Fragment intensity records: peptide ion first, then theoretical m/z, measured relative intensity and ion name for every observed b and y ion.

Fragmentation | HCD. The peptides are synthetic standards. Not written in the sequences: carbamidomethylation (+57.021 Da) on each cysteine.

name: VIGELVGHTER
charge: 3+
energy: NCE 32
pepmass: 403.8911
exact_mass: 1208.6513
m/z          Abund        label
--------------------------------------
175.1190     15.0         y1
213.1598     11.0         b2
270.1812     1.0          b3
271.6377     9.0          y4^2
300.1484     49.0         y5^2
304.1616     4.0          y2
349.6826     15.0         y6^2
399.2238     2.0          b4
405.2092     16.0         y3
406.2247     11.0         y7^2
470.7460     1.0          y8^2
499.2567     11.0         y9^2
542.2681     15.0         y4
555.7988     1.0          y10^2
599.2896     100.0        y5
698.3580     50.0         y6
811.4421     19.0         y7
940.4847     2.0          y8
997.5061     6.0          y9
//

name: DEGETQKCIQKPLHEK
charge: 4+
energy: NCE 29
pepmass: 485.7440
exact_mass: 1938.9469
m/z          Abund        label
--------------------------------------
147.1128     6.0          y1
245.0768     16.0         b2
276.1554     4.0          y2
302.0983     1.0          b3
312.1792     5.0          y5^2
376.2267     2.0          y6^2
413.2143     4.0          y3
427.5763     2.0          y10^3
440.2560     1.0          y7^2
470.2625     1.0          y11^3
496.7980     2.0          y8^2
503.9451     17.0         y12^3
526.2984     2.0          y4
546.9592     5.0          y13^3
565.9664     100.0        y14^3
576.8134     8.0          y9^2
608.9806     6.0          y15^3
623.3511     22.0         y5
640.8608     8.0          y10^2
704.8901     3.0          y11^2
751.4461     4.0          y6
755.4139     10.0         y12^2
879.5047     1.0          y7
//

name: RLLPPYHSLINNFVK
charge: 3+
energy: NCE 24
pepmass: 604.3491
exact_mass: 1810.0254
m/z          Abund        label
--------------------------------------
147.1128     20.0         y1
439.2558     100.0        b7^2
482.7718     60.0         b8^2
536.3009     40.0         y9^2
709.8988     40.0         b12^2
734.4196     40.0         y6
740.4454     80.0         b6
783.4330     60.0         b13^2
832.9672     40.0         b14^2
847.5036     20.0         y7
934.5356     80.0         y8
//

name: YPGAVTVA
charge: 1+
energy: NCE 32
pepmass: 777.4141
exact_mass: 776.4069
m/z          Abund        label
--------------------------------------
261.1234     20.0         b2
290.1711     5.0          y3
318.1448     41.0         b3
389.1819     100.0        b4
488.2504     59.0         b5
589.2980     33.0         b6
614.3508     16.0         y7
688.3665     18.0         b7
//

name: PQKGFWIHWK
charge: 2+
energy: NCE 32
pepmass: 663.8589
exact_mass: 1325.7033
m/z          Abund        label
--------------------------------------
147.1128     18.0         y1
226.1186     100.0        b2
333.1921     59.0         y2
354.2136     13.0         b3
411.2350     8.0          b4
470.2510     51.0         y3
497.7665     21.0         b8^2
551.3033     21.0         y8^2
558.3035     4.0          b5
583.3351     17.0         y4
590.8062     10.0         b9^2
615.3326     9.0          y9^2
744.3828     9.0          b6
769.4144     37.0         y5
857.4669     12.0         b7
916.4828     12.0         y6
973.5043     62.0         y7
994.5258     39.0         b8
1101.5992    67.0         y8
1229.6578    5.0          y9
//

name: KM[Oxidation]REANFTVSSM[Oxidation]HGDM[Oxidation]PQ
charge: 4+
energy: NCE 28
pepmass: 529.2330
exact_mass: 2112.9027
m/z          Abund        label
--------------------------------------
147.0764     11.5         y1
244.1292     24.0         y2
447.2185     3.1          b7^2
497.7424     10.4         b8^2
547.2766     7.3          b9^2
575.2557     41.7         b15^3
590.7926     2.1          b10^2
624.2675     100.0        b16^3
656.6185     1.0          b17^3
862.3799     1.0          b15^2
935.8976     1.0          b16^2
//

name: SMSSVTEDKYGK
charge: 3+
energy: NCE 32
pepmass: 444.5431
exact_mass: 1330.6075
m/z          Abund        label
--------------------------------------
147.1128     9.0          y1
204.1343     13.0         y2
219.0798     21.0         b2
305.6634     3.0          y5^2
306.1118     2.0          b3
367.1976     21.0         y3
420.7085     19.0         y7^2
470.2427     13.0         y8^2
495.2926     17.0         y4
513.7587     9.0          y9^2
557.2748     24.0         y10^2
610.3195     24.0         y5
739.3621     36.0         y6
840.4098     100.0        y7
939.4782     18.0         y8
1026.5103    3.0          y9
//

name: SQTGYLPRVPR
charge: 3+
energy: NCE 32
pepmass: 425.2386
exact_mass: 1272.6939
m/z          Abund        label
--------------------------------------
175.1190     6.0          y1
216.0979     13.0         b2
272.1717     3.0          y2
312.7007     9.0          y5^2
369.2427     8.0          y6^2
371.2401     2.0          y3
450.7743     7.0          y7^2
479.2851     41.0         y8^2
529.8089     100.0        y9^2
593.8382     2.0          y10^2
624.3940     3.0          y5
//

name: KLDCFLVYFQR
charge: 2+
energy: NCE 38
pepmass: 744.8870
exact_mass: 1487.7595
m/z          Abund        label
--------------------------------------
175.1190     43.1         y1
242.1863     13.9         b2
303.1775     13.9         y2
357.2133     16.7         b3
450.2459     22.2         y3
517.2439     4.2          b4
520.2677     6.9          b8^2
613.3093     59.7         y4
664.3123     4.2          b5
712.3777     61.1         y5
777.3964     5.6          b6
825.4617     62.5         y6
876.4648     5.6          b7
972.5302     44.4         y7
1039.5281    2.8          b8
1132.5608    80.5         y8
1186.5966    1.4          b9
1247.5878    100.0        y9
1360.6719    51.4         y10
//